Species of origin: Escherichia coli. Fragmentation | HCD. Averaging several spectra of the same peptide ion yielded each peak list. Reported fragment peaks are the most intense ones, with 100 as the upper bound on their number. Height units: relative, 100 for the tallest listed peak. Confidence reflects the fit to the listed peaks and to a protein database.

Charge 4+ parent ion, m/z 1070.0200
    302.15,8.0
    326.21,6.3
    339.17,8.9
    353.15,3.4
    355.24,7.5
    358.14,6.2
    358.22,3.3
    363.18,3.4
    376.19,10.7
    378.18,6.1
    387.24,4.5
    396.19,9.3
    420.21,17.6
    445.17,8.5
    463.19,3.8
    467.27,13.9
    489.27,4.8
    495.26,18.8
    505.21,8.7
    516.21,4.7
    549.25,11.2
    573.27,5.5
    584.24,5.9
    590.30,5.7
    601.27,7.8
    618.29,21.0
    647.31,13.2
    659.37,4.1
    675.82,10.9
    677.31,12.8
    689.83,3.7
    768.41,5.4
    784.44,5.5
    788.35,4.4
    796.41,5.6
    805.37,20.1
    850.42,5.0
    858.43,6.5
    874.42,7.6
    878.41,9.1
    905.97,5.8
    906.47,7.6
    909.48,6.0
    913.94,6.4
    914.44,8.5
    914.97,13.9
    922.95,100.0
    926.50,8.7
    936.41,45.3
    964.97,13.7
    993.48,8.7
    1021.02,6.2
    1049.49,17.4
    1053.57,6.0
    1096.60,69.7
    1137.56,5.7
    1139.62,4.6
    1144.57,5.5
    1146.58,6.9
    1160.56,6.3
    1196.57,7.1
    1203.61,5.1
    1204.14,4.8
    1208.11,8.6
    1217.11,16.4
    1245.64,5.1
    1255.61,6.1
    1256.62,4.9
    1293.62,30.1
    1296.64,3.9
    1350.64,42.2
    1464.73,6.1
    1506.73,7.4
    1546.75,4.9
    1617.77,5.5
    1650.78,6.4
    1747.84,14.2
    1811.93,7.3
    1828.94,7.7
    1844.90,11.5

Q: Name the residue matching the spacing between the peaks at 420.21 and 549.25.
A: The spacing of 129.04 matches glutamate (E), whose residue mass is 129.04.

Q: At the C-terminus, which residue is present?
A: It is arginine (R).

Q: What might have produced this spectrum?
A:
#1 QLLKWDGTKWTGWDIPDYSAAPPGSGVGPFIMQQEGMGR - confident

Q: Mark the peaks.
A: y18++ at 922.95; y8 at 936.41; y12 at 1350.64; y11 at 1293.62; y7 at 805.37; int. PPGSGV at 495.26; y4 at 420.21; y9 at 1049.49; b21++ at 1217.11; y17 at 1747.84; b15++ at 914.97; y11++ at 647.31; y6 at 677.31; y18 at 1844.90; y5 at 549.25; y12++ at 675.82; int. PPGSG at 396.19; int. PPGS at 339.17; b21-H2O++ at 1208.11; y18-NH3++ at 914.44; int. GPF at 302.15; b15 at 1828.94; y17++ at 874.42; b15-NH3++ at 906.47; b3 at 355.24; y14 at 1506.73; b15-NH3 at 1811.93; y10 at 1196.57; b14++ at 858.43; y16 at 1650.78; y18-H2O++ at 913.94; b5-H2O++ at 326.21; b17++ at 1021.02; b9-NH3 at 1053.57; b15-H2O++ at 905.97; b19-NH3++ at 1137.56; b6 at 784.44; b22-H2O++ at 1256.62; y7-NH3 at 788.35; int. PDYS at 463.19; y3 at 363.18; int. PFI at 358.22

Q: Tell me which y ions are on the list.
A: y3, y4, y5, y6, y7, y8, y9, y10, y11, y12, y14, y16, y17 and y18.

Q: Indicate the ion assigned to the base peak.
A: m/z: 922.95 | Ion: y18++ | Description: the last 18 residues (PPGSGVGPFIMQQEGMGR), charge 2+